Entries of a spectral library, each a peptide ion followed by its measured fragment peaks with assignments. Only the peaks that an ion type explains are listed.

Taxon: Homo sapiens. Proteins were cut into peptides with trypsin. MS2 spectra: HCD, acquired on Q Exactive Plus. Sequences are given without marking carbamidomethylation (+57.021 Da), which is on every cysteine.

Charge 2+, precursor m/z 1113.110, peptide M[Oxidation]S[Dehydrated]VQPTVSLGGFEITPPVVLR
101.071(284) (immonium Q) | 120.081(452) (immonium F) | 173.129(121) (TV-CO internal) | 175.119(683) (y1) | 181.097(198) (PT-H2O internal)
189.070(233) (a2) | 197.129(131) (PV internal) | 199.108(223) (PT internal) | 201.124(124) (TV internal) | 215.140(163) (IT internal)
217.064(460) (b2) | 228.135(285) (VQ internal) | 288.203(173) (y2) | 316.133(248) (b3) | 385.211(141) (PTVS internal)
444.193(377) (b4) | 663.425(163) (y6-NH3) | 680.445(999) (y6) | 741.372(158) (b7) | 781.494(380) (y7)
891.515(146) (y17 2+) | 894.576(312) (y8) | 947.034(138) (y18-NH3 2+) | 1023.623(137) (y9) | 1104.097(221) (precursor-H2O 2+)
1227.719(275) (y11) | 1284.737(904) (y12) | 1331.619(160) (b13) | 1397.802(311) (y13) | 1484.852(857) (y14)
1545.739(327) (b15) | 1782.010(836) (y17) | 1910.085(130) (y18) | 2009.130(236) (y19)
Confidence: 90%